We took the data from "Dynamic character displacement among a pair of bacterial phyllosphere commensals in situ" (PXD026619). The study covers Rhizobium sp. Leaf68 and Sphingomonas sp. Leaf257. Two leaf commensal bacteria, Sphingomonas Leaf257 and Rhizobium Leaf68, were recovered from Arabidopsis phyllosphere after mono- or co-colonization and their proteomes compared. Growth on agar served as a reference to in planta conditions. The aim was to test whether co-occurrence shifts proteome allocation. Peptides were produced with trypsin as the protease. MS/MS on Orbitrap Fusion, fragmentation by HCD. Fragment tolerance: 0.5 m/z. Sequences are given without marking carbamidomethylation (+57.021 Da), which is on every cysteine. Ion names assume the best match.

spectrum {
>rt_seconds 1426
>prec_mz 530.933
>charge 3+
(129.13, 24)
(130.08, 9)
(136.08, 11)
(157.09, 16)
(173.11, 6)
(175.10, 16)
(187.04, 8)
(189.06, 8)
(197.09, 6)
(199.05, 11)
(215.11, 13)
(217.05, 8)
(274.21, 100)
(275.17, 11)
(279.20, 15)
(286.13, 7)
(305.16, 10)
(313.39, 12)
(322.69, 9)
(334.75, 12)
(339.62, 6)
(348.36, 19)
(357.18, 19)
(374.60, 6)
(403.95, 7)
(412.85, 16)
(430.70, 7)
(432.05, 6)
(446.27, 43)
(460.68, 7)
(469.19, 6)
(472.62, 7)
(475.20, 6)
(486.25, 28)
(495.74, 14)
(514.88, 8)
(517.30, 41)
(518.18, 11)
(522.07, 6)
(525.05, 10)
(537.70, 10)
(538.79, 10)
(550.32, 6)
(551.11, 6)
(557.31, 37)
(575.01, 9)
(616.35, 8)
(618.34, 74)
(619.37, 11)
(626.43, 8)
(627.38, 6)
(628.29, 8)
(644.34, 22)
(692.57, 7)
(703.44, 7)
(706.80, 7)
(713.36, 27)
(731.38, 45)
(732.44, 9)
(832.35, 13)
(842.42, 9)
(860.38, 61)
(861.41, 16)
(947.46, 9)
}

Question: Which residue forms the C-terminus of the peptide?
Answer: Arginine (R).

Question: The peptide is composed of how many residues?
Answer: It has 16 residues.

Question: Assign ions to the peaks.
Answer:
129.13,a1
157.09,y1-H2O
175.10,y1
274.21,y2
279.20,b6++
322.69,b7++
446.27,y4
469.19,b5-NH3
486.25,b5
517.30,y5
518.18,y5 iso1
525.05,prec-H2O+++
537.70,b11++
557.31,b6
616.35,a7
618.34,y6
619.37,y6 iso1
644.34,b7
713.36,b8-H2O or y7-H2O
731.38,y7 or b8
842.42,b9-H2O or y8-H2O
860.38,b9 or y8
947.46,y9

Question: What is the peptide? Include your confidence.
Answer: RASGNASSELTAGDVR (confidence 0.99)

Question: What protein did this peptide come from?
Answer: Response regulator transcription factor (HKX05_10130, A0A147JCT5, Sphingomonas sanguinis), residues 118 to 133; it is shared, with other genes numbering 2.

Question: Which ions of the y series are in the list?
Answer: y1, y2, y4, y5, y6 and y9.

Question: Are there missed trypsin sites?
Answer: Yes; the enzyme missed 1, after R1.